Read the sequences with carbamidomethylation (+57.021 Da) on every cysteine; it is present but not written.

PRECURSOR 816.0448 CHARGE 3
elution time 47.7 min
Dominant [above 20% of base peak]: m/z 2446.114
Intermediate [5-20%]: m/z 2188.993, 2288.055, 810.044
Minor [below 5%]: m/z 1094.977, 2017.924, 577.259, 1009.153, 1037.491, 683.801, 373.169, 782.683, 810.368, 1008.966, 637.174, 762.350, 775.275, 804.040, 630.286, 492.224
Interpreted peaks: 373.169 (b4), 492.224 (y8(2+)), 683.801 (y12(2+)), 810.044 (precursor-18(3+)), 810.368 (precursor-17(3+)), 1008.966 (y17(2+)), 1037.491 (y18(2+)), 1094.977 (y19(2+)), 2188.993 (y19), 2288.055 (y20), 2446.114 (precursor)
Proposed sequence: TGVN[Deamidated]GPYAYRPGTQTAPEYSCR - probable, 90%
Modified residues: deamidation on N4
Chemical formula: C105H156N30O36S
Intensity explained: 87%
Bonds covered: 6 of 21
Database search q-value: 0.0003
Neutral mass: 2445.113 Da
Residues whose order the peaks leave open: T1-G2, P6-R10, P11-Q14, T15-R22

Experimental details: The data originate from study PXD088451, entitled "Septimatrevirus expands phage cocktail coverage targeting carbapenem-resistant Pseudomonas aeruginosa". Digestion protease: trypsin. The instrument used was timsTOF HT.